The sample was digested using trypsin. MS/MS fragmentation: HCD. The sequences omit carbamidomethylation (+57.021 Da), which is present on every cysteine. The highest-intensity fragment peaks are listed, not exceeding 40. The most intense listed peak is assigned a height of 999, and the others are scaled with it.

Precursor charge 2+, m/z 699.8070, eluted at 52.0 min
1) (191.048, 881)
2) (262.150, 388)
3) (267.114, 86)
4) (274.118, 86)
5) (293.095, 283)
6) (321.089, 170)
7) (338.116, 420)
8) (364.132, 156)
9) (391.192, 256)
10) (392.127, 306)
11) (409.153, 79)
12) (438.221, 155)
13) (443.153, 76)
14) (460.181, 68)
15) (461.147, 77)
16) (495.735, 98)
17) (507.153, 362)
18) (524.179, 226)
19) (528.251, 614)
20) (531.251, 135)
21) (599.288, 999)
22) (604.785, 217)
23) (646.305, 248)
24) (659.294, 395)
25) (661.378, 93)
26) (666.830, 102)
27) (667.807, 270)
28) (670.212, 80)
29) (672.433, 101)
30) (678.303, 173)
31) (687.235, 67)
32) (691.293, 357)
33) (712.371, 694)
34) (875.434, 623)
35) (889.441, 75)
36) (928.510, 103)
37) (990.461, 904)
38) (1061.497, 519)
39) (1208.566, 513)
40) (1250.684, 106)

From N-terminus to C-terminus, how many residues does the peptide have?
It contains 11 residues.

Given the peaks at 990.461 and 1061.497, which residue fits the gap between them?
The spacing comes out at 71.036. That corresponds to alanine (A), residue mass 71.037.

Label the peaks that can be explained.
y(2) (262.150), y(3) (391.192), y(4) (528.251), y(5) (599.288), y(6) (712.371), y(7) (875.434), y(7)(2+) (438.221), y(8) (990.461), y(8)(2+) (495.735), y(9) (1061.497), y(9)(2+) (531.251), y(10) (1208.566), y(10)(2+) (604.785), b(1) (191.048), b(2) (338.116), b(3) (409.153), b(4) (524.179), b(5) (687.235), b(2)-CH4SO (274.118), b(4)-CH4SO (460.181), parent-CH4SO(2+) (667.807), parent-NH3(2+) (691.293)

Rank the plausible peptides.
(carb)-M(ox)FADYLAHESR (confident)

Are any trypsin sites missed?
No missed cleavages.

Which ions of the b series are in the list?
b1, b2, b3, b4 and b5.